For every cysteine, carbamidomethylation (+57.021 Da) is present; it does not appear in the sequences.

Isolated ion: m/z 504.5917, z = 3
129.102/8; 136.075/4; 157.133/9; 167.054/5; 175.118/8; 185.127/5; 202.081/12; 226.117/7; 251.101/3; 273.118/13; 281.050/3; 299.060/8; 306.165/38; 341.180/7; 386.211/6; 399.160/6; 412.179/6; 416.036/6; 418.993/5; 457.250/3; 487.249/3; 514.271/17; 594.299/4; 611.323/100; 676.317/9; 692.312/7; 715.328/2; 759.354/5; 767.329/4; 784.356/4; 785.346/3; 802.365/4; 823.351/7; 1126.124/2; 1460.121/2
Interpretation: SNAITNNSVPGAPNR
Reliability: near certain
Could also be: -
PTMs: none
Molecular formula: C61H102N22O23
Monoisotopic mass: 1510.7488 Da
Precursor mass error: +2.9 ppm
From protein: DNA-directed RNA polymerase subunit beta (rpoB, P60281)
Position in protein: 15-29
Protein's organism: Mycolicibacterium smegmatis
Neutral mass: 1510.753 Da
Order not shown by the fragments: S1-N2, I4-T5, A12-N14
Peak identities:
129.102/8 none; 136.075/4 none; 157.133/9 internal AI-CO; 167.054/5 none; 175.118/8 y1; 185.127/5 internal AI; 202.081/12 b2; 226.117/7 internal PGA; 251.101/3 none; 273.118/13 b3; 281.050/3 none; 299.060/8 none; 306.165/38 y6++; 341.180/7 internal SVPG; 386.211/6 none; 399.160/6 none; 412.179/6 none; 416.036/6 none; 418.993/5 none; 457.250/3 y4; 487.249/3 b5; 514.271/17 y5; 594.299/4 y6-NH3; 611.323/100 y6; 676.317/9 none; 692.312/7 none; 715.328/2 b7; 759.354/5 none; 767.329/4 none; 784.356/4 b8-H2O; 785.346/3 b8-NH3; 802.365/4 b8; 823.351/7 none; 1126.124/2 none; 1460.121/2 none

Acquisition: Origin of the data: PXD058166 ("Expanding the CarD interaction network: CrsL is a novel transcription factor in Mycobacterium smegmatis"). Sample origin: Mycolicibacterium smegmatis. Recorded for this sample: material: cells; genotype: CarD-FLAG; treatment: anhydrotetracycline induction; dose: 1 ng/mL anhydrotetracycline; time: exponential phase (6 h); medium: Middlebrook 7H9 with 0.2% glycerol and 0.05% Tween 80; extract: anti-FLAG immunoprecipitation eluate. Digested with trypsin. Fragmentation: HCD; instrument: Orbitrap Fusion Lumos.